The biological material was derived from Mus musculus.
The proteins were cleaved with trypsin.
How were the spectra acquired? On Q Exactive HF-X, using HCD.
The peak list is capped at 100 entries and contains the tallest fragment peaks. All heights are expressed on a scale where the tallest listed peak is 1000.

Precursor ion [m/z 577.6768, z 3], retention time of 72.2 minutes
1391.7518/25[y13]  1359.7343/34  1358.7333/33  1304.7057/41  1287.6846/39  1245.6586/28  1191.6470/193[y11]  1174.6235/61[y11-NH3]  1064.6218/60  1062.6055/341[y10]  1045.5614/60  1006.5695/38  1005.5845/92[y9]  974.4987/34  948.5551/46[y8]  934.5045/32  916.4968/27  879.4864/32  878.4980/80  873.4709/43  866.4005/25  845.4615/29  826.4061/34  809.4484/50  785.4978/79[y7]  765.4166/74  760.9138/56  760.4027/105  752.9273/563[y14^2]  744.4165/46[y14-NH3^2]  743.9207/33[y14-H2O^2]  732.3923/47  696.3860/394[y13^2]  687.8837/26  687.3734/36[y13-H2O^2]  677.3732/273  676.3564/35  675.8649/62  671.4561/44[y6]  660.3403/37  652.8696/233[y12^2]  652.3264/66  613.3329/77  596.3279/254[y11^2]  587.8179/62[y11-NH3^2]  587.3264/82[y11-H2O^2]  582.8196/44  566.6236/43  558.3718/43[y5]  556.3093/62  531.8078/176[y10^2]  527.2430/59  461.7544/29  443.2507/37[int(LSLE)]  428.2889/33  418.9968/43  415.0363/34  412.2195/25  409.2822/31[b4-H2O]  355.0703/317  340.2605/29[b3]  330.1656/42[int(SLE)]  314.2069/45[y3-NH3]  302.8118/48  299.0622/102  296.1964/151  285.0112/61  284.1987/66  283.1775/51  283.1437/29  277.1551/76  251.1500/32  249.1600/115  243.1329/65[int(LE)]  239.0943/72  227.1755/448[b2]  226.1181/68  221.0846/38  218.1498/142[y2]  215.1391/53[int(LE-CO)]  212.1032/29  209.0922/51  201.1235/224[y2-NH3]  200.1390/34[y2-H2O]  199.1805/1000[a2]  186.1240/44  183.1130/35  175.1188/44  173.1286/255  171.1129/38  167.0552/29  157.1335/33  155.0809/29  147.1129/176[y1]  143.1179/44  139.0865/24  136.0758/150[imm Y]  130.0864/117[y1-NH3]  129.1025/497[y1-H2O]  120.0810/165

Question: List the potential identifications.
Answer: LILSLEGGYNLRALAK
Confidence: 99%

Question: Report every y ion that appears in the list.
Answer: y1, y2, y5, y6, y7, y8, y9, y10, y11, y12, y13 and y14.

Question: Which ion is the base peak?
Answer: The peak at m/z 199.1805 is the ion a2, which here means the first 2 residues (LI), charge 1+, minus CO.